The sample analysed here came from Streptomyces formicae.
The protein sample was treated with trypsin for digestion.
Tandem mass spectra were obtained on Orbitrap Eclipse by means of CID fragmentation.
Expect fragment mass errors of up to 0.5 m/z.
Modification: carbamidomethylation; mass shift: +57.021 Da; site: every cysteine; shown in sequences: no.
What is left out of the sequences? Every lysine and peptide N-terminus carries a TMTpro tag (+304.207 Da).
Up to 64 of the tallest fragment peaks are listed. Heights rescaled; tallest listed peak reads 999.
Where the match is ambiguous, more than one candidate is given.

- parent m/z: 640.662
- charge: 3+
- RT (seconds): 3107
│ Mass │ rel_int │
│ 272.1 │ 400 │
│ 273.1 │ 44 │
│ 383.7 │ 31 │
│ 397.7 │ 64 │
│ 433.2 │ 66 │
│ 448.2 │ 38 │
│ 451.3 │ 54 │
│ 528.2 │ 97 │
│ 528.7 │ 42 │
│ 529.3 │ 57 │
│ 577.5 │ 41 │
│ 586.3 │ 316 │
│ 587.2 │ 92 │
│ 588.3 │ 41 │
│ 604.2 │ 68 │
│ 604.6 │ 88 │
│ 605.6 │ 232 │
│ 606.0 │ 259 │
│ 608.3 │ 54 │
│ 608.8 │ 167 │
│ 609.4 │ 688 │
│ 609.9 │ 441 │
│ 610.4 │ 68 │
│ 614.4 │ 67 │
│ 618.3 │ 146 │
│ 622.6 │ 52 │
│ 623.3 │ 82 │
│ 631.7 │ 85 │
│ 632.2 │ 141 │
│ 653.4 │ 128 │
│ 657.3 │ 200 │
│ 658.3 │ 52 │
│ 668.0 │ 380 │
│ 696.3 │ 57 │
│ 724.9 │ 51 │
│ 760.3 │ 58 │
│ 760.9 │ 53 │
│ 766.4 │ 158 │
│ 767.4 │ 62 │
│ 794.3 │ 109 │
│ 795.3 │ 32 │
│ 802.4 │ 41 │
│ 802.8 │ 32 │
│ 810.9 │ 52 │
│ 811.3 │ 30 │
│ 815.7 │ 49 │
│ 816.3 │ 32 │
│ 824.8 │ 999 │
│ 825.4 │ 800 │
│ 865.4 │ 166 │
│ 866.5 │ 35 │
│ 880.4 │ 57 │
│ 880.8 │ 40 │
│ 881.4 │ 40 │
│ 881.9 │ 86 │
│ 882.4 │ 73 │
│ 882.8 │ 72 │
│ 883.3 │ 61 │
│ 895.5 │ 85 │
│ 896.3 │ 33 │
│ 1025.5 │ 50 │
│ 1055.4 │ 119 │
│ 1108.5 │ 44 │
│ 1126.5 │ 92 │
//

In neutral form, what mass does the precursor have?
1918.964 Da, the result of (m/z minus 1.00728) times 3.

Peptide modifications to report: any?
No modification to report.

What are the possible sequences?
YGAGLVCTHAGGAEPR
Confidence in the match: 99%
Other possibilities: nothing close

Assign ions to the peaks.
824.8: b14++
272.1: y2
668.0: b10++
586.3: y6
657.3: y7
865.4: b6
766.4: b5
632.2: b9++
653.4: b4
1055.4: y10
794.3: y8
528.2: y10++
1126.5: b8
587.2: y6 M+1
895.5: y9
623.3: b9-H2O++
397.7: y8++
767.4: b5 M+1
760.3: b13++
696.3: b11++
658.3: y7 M+1
724.9: b12++
1025.5: b7
1108.5: b8-H2O
448.2: y9++
866.5: b6 M+1
896.3: y9 M+1
795.3: y8 M+1